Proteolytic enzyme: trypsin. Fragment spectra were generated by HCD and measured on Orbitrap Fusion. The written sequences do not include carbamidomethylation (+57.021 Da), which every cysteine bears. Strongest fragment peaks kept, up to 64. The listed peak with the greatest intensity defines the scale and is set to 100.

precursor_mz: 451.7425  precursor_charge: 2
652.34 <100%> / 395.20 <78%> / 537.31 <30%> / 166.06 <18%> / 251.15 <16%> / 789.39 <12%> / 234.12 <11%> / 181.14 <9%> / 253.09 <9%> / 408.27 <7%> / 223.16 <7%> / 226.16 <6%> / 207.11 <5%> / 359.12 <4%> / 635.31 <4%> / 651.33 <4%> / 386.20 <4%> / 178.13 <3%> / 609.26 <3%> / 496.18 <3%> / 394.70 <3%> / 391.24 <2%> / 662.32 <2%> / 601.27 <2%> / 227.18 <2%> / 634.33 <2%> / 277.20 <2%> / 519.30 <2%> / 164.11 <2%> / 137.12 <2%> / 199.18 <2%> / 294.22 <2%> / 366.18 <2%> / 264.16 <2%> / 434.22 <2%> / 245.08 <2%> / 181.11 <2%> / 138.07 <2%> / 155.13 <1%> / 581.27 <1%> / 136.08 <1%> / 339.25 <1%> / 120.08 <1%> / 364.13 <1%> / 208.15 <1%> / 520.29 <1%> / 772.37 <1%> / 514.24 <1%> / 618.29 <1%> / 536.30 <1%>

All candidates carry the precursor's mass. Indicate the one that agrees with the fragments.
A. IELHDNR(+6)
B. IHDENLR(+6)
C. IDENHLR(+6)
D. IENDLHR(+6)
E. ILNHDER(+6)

Option B.

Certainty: firm
Identified fragments:
m/z 164.11: y1-NH3
m/z 181.14: y1
m/z 223.16: a2
m/z 245.08: internal-DE
m/z 251.15: b2
m/z 253.09: internal-HD
m/z 277.20: y2-NH3
m/z 294.22: y2
m/z 359.12: internal-DEN
m/z 366.18: b3
m/z 386.20: y6-H2O 2+
m/z 391.24: y3-NH3
m/z 395.20: y6 2+
m/z 408.27: y3
m/z 496.18: internal-HDEN
m/z 519.30: y4-H2O
m/z 537.31: y4
m/z 581.27: a5
m/z 609.26: b5
m/z 634.33: y5-H2O
m/z 635.31: y5-NH3
m/z 652.34: y5
m/z 772.37: y6-NH3
m/z 789.39: y6